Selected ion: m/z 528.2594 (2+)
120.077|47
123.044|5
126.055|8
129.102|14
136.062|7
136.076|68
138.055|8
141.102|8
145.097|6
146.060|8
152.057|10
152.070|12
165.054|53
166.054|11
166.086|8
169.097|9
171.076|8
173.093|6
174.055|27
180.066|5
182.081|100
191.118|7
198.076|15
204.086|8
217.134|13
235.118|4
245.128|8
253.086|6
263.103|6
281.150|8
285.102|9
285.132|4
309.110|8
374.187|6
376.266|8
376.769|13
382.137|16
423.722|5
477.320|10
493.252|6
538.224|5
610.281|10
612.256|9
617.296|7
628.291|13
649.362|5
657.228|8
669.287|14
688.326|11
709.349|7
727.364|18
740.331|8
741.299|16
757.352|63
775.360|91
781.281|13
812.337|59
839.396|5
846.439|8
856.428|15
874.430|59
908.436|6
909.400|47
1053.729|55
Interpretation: FPKDEASVY
ID confidence: 99%
Mods: none
Formula: C49H70N10O16
Mass error: +6.7 ppm
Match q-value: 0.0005
Source protein: Protein O-GlcNAcase (OGA, O60502)
Measured neutral mass: 1054.504 Da
Residues the ladder does not order: K3-E5
Peak annotations:
imm Y 136.076
y1+ 182.081
a2+ 217.134
b2+ 245.128
y2+ 281.150
b5+ 617.296
int PKDEAS 628.291
b6+ 688.326
b7-H2O+ 757.352
b7+ 775.360
a8+ 846.439
b8-H2O+ 856.428
b8+ 874.430
y8+ 908.436

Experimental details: In terms of species, the sample is from Homo sapiens. Experimental condition: strain: C1R.B*35:01; material: B-lymphoblastoid cells; genotype: transfected with HLA-B*35:01; treatment: uninfected; extract: HLA class I peptides immunopurified with W6/32 antibody; fraction: pool 2. The peptides were analyzed without enzymatic digestion. Instrument of acquisition: Q Exactive.